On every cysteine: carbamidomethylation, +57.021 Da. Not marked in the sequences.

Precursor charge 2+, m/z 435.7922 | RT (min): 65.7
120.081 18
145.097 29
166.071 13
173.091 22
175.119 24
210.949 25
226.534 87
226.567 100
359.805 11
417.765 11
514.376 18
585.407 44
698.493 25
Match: TAIALLLR
Conf.: 99%
Runners-up: -
PTMs: none
Chemical formula: C40H75N11O10
Theoretical neutral mass: 869.5698 Da
Intensity explained: 38%
Backbone bonds with an ion: 4 of 7
Stretches of unproven order: T1-A2
Assigned peaks: [(585.41, "y5+"), (145.10, "a2+"), (698.49, "y6+"), (175.12, "y1+"), (173.09, "b2+"), (514.38, "y4+")]

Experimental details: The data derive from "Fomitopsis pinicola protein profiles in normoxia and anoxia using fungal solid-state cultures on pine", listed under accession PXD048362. Source organism: Fomitopsis pinicola. Proteolysis was carried out with trypsin. Instrument: Orbitrap Exploris 480.